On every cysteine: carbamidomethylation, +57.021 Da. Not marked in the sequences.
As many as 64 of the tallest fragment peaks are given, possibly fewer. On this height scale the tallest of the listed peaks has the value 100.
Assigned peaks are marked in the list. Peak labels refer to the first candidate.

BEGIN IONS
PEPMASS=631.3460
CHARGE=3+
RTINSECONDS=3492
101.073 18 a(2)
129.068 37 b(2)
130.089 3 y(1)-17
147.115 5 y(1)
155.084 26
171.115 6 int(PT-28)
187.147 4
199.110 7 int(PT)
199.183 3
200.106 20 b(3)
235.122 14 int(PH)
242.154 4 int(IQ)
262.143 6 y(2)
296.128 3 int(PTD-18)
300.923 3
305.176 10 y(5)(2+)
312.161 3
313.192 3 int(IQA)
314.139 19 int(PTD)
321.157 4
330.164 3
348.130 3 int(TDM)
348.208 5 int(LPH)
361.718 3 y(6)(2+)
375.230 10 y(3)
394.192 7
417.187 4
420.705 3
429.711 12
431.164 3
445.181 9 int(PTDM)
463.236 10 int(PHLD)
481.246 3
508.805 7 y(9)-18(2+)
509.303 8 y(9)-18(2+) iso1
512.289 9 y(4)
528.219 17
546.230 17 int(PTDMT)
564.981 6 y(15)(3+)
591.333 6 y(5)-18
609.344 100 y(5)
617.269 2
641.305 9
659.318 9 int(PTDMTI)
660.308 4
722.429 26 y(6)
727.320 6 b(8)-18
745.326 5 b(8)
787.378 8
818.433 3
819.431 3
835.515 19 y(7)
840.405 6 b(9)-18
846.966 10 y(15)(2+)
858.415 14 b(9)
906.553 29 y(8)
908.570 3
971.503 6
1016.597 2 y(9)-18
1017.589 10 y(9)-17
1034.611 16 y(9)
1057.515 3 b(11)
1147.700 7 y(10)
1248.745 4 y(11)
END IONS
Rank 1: AGAPTDMTIQALLPHLDK
Confidence: 0.99
Chemical formula: C83H138N22O26S; Backbone bonds with an ion: 13 of 17

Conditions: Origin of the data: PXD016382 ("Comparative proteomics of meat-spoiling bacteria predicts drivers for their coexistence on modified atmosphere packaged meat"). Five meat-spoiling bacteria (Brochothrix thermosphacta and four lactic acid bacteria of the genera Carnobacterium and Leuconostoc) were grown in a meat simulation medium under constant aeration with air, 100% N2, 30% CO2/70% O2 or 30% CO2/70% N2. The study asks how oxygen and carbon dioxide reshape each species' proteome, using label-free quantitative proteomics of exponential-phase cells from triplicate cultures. Experimental condition: material: bacterial cells; medium: meat simulation medium; time: exponential growth phase. Proteins were cut into peptides with trypsin. Peptides were fragmented with HCD and the spectra were recorded on Q Exactive HF-X.